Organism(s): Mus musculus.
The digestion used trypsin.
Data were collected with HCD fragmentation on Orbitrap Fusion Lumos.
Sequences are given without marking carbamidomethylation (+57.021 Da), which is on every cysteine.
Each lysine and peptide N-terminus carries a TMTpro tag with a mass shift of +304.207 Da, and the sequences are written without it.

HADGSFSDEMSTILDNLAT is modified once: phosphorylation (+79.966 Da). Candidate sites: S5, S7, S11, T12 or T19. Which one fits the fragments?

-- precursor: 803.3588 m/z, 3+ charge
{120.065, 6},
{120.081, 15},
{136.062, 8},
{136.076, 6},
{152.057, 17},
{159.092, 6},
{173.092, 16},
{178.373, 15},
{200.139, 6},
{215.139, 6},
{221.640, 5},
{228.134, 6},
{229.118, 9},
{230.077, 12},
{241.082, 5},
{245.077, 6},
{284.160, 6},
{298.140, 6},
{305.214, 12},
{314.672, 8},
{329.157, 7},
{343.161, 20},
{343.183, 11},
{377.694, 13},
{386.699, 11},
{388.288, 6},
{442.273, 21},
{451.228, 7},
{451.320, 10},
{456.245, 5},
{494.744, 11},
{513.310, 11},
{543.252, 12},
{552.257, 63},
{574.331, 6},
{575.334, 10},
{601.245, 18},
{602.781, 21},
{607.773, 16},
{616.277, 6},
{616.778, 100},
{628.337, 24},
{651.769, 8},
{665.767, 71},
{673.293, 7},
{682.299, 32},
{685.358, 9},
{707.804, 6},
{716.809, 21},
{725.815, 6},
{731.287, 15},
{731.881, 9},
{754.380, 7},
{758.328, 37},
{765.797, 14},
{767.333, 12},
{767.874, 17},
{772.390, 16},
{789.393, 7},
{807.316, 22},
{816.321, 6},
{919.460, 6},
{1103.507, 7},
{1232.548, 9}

Looking at b5++ at 386.699, b5 at 772.390 and b6 at 919.460, the match is with S7, not with S5. Looking at b8++ at 601.245, b9++ at 665.767 and b10++ at 731.287, the match is with S7, not with S11. Supporting ion data: b8++ at 601.245, b9++ at 665.767 and b10++ at 731.287. Fit: S7, not T12. Result: site S7, HADGSFS(ph)DEMSTILDNLAT.

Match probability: 0.95
Assigned peaks:
- 120.07: y1
- 120.08: immonium F
- 173.09: y2-H2O
- 200.14: int. NL-CO
- 215.14: int. TI
- 221.64: b1++
- 228.13: int. NL
- 229.12: int. LD
- 230.08: int. DN
- 245.08: int. DE
- 305.21: intact tag
- 314.67: b3++
- 343.16: int. LDN
- 343.18: b4++
- 377.69: b5-H2O++
- 386.70: b5++
- 442.27: b1
- 451.23: b6-H2O++
- 456.25: int. ILDN
- 494.74: b7-H3PO4++
- 513.31: b2
- 552.26: b8-H3PO4++
- 601.25: b8++
- 616.78: b9-H3PO4++
- 628.34: b3
- 665.77: b9++
- 682.30: b10-H3PO4++
- 685.36: b4
- 725.82: b11-H3PO4++
- 731.29: b10++
- 754.38: b5-H2O
- 765.80: b11-H2O++
- 772.39: b5
- 816.32: b12-H2O++
- 919.46: b6
- 1103.51: b8-H3PO4
- 1232.55: b9-H3PO4